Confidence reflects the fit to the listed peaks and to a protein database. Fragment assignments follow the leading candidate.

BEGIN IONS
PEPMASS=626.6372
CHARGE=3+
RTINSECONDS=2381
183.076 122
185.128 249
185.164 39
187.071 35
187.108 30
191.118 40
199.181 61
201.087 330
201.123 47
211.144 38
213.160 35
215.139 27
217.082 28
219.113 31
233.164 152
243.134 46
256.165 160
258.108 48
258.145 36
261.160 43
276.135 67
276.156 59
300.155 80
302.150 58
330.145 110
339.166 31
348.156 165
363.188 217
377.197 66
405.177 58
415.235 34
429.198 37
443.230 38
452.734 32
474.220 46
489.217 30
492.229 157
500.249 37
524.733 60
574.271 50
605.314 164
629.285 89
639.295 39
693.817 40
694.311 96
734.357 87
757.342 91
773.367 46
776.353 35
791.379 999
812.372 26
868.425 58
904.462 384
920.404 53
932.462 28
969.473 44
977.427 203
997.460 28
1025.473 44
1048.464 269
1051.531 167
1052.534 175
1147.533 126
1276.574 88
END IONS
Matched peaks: 377.197: y3, 492.229: y4, 629.285: y5, 757.342: y6, 920.404: y7, 977.427: y8, 489.217: y8²⁺, 1048.464: y9, 524.733: y9²⁺, 1147.533: y10, 574.271: y10²⁺, 1276.574: y11, 776.353: y13²⁺, 185.128: b2, 256.165: b3, 693.817: y12-H2O²⁺, 694.311: y12-NH3²⁺, 300.155: int EVA, 405.177: int FQE
Likeliest peptide: ALAAFQEVAGYQHDMAR
Match confidence: confident
Modifications: none | Molecular formula: C82H124N24O25S | Mass error: +0.4 ppm | Share of listed intensity explained: 31% | Bonds covered: 12 of 16 | Species: Chlorobaculum tepidum | Neutral mass: 1876.890 Da
Apparently also in the isolation window: EAFLGELESEK, 2+, precursor 626.31. Ions: 201.087: b2, 276.156: y2, 348.156: b3, 363.188: y3, 605.314: y5, 734.357: y6, 791.379: y7, 904.462: y8, 1051.531: y9

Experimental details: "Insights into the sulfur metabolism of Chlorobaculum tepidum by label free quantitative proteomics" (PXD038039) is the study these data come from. The sample was sourced from Chlorobaculum tepidum TLS. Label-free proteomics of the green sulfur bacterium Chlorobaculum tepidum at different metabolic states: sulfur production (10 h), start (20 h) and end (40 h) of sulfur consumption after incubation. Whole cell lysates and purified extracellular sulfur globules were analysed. The sample: material: extracellular sulfur globules; time: 40 hours post incubation. The protein sample was treated with trypsin for digestion. Precursor fragmentation: HCD.